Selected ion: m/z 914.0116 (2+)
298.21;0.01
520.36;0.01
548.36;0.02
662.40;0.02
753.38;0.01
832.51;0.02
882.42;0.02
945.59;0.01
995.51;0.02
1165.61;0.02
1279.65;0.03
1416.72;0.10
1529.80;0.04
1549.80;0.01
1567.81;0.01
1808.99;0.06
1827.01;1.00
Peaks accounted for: 753.38 [y6]; 882.42 [y7]; 995.51 [y8]; 1165.61 [y10]; 1279.65 [y11]; 1416.72 [y12]; 1529.80 [y13]; 298.21 [b3]; 548.36 [b5]; 662.40 [b6]; 832.51 [b8]; 945.59 [b9]; 1567.81 [b14]; 1549.80 [b14-H2O]; 520.36 [a5]; 1827.01 [parent]
Top candidate: IAIIHNGIIENYDTIK
Certainty: 0.99
Alternative assignments: none close
Modifications: none | Elemental formula: C83H135N21O25 | Bond coverage: 8 of 15 | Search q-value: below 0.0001 | From protein: Glutamine--fructose-6-phosphate aminotransferase [isomerizing] (glmS, A0A3M7TI62) | Order not fixed by the main ion series: I1-I3, G7-I8, N11-T14, I15-K16

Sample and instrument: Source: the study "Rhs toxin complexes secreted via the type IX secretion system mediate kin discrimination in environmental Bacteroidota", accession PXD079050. organism=Chryseobacterium nematophagum. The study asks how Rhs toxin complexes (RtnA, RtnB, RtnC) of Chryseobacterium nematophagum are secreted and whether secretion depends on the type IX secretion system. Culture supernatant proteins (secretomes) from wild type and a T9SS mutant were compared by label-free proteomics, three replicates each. Recorded for this sample: material: culture supernatant (secreted proteins); genotype: wild type; time: overnight culture; extract: TCA precipitation. The proteins were cleaved with trypsin. Instrument = timsTOF HT.